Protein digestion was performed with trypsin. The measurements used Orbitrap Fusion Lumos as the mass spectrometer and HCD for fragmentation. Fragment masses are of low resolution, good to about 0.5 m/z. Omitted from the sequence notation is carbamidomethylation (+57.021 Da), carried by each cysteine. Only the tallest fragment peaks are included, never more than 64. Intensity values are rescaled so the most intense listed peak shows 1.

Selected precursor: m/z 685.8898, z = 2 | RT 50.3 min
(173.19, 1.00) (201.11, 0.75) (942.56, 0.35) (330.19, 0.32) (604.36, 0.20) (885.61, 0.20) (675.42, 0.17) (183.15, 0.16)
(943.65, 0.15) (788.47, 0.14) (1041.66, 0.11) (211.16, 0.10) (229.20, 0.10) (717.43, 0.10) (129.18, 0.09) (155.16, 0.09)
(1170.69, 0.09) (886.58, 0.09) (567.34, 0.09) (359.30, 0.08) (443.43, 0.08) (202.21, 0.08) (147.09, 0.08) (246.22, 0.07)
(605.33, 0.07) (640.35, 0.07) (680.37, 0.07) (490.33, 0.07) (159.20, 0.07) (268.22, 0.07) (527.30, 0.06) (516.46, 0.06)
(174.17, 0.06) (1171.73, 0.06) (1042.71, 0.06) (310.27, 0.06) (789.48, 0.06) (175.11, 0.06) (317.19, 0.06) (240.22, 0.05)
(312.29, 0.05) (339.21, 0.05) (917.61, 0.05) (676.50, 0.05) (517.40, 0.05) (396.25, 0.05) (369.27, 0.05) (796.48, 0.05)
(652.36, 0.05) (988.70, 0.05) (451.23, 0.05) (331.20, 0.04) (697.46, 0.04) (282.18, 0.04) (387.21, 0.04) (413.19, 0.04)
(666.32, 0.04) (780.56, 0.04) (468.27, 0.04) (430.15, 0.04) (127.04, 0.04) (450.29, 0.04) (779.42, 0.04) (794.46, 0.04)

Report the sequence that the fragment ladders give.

Since the precursor at m/z 685.8898 has charge 2+, its neutral mass is 1369.765 Da.

y series read C-terminus first; origin at water plus a proton (19.018):
y1 147.09: +128.07 = K/Q
y2 246.22: +99.13 = V
y3 359.30: +113.08 = L/I
y4 490.33: +131.03 = M
y5 604.36: +114.03 = N
y6 675.42: +71.06 = A
y7 788.47: +113.05 = L/I
y8 885.61: +97.14 = P
y9 942.56: +56.95 = G
y10 1041.66: +99.10 = V
y11 1170.69: +129.03 = E
Remaining mass between the last y ion and MH+: 200.08 = a gap (could be A + E, or L/I + S, or T + V, in either order)

b ions: N-terminus first, starting mass one proton (1.007):
b2 201.11: +200.10 = a gap (could be A + E, or L/I + S, or T + V, in either order)
b3 330.19: +129.08 = E

Putting the steps together: [200.10 Da]EVGPLANMLV(K/Q). This is not a full sequence. L stands for leucine or isoleucine, which have the same mass.

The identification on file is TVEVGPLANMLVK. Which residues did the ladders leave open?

TV accounts for the 200.10 gap (calc. 200.116).
Peptide mass: 1369.764 Da (calculated).

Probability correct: 0.99
Peak labels: 129.18 = y1-H2O | 147.09 = y1 | 173.19 = a2 | 183.15 = b2-H2O | 201.11 = b2 | 229.20 = y2-NH3 | 246.22 = y2 | 312.29 = b3-H2O | 330.19 = b3 | 359.30 = y3 | 443.43 = y8^2 | 468.27 = b5-H2O | 490.33 = y4 | 604.36 = y5 | 605.33 = y5 M+1 | 675.42 = y6 | 676.50 = y6 M+1 | 788.47 = y7 | 789.48 = y7 M+1 | 885.61 = y8 | 886.58 = y8 M+1 | 942.56 = y9 | 943.65 = y9 M+1 | 1041.66 = y10 | 1042.71 = y10 M+1 | 1170.69 = y11 | 1171.73 = y11 M+1